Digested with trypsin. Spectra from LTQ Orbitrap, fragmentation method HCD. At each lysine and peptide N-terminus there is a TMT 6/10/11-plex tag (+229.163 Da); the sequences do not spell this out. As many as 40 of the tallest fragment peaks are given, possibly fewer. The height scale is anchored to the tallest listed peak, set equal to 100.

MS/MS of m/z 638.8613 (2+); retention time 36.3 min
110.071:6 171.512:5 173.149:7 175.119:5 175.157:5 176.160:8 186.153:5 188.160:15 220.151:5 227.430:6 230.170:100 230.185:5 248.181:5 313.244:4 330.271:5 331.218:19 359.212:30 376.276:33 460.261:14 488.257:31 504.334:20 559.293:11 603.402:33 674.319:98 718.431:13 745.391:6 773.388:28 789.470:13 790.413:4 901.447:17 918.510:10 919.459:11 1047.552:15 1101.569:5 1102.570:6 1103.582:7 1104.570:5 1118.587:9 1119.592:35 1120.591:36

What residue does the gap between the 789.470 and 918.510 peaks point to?
Spacing 129.040 -> glutamate (E), residue mass 129.043.

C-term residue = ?
Lysine (K).

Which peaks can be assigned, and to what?
y1 = 376.28 | y2 = 504.33 | y3 = 603.40 | y4 = 718.43 | y5 = 789.47 | y6 = 918.51 | b1 = 359.21 | b2 = 488.26 | b3 = 559.29 | b4 = 674.32 | b5 = 773.39 | b6 = 901.45 | a1 = 331.22 | a2 = 460.26 | a5 = 745.39 | tag ion = 230.17

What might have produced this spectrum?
{"EEADVQK": "firm"}

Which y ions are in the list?
y1, y2, y3, y4, y5 and y6.

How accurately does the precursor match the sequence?
Calculated m/z: 638.8611; error: +0.3 ppm.

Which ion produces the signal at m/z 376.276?
The peak at m/z 376.276 comes from y1, that is, the last residue (K), charge 1+.